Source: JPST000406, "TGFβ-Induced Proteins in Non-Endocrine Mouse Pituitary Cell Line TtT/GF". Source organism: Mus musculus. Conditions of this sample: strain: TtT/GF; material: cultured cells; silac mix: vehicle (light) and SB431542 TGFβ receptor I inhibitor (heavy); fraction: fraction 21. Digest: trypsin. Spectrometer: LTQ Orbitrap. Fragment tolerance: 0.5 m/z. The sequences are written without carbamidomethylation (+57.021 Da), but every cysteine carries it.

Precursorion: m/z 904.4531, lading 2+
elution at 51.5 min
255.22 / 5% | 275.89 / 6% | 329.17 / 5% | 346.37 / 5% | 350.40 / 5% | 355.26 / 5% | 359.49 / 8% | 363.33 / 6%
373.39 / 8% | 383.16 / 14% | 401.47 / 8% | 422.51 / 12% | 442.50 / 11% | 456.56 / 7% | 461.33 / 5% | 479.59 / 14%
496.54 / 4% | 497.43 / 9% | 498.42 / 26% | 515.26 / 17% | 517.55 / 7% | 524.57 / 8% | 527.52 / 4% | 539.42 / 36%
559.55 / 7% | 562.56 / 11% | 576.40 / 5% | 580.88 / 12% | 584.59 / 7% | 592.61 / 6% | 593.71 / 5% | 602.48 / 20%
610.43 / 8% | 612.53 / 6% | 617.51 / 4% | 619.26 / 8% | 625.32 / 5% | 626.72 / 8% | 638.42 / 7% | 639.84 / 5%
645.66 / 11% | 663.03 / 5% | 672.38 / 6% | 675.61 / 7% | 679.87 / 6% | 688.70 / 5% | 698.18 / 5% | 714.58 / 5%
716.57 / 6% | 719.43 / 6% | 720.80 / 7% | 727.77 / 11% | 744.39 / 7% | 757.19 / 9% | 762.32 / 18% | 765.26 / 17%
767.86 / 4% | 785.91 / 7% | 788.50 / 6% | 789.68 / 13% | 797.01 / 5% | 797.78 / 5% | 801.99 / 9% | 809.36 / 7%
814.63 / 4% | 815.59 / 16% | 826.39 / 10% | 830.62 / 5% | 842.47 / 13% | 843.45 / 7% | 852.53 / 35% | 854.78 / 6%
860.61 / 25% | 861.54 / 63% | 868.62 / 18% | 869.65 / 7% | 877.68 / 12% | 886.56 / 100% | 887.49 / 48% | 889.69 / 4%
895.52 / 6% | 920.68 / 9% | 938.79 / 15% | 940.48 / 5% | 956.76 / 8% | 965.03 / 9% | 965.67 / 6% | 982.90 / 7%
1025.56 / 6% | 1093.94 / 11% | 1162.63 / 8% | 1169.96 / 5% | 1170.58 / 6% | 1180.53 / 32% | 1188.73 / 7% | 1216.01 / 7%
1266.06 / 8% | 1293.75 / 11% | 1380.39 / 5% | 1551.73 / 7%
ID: EALNSLSQLSYSTSSSK(+6)
Reliability: 99%
Also possible: none
Mods: a heavy SILAC label on K17
Calculated monoisotopic mass: 1806.8943 Da
Bond coverage: 4 of 16
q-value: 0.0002
Source protein: Ankycorbin (Rai14, Q9EP71)
Protein positions: 895-911
Measured neutral mass: 1806.892 Da
Explained peaks: b5-H2O or y5-H2O = 497.43 | b5-NH3 or y5-NH3 = 498.42 | b5 or y5 = 515.26 | y6 = 602.48 | b6-H2O = 610.43 | y7 = 765.26 | b8-NH3 = 826.39 | y8 = 852.53 | prec-H2O++ = 895.52 | b10-H2O = 1025.56 | y11-H2O = 1162.63 | y11 = 1180.53 | b11-H2O = 1188.73 | y12 or b12 = 1293.75 | b15-NH3 = 1551.73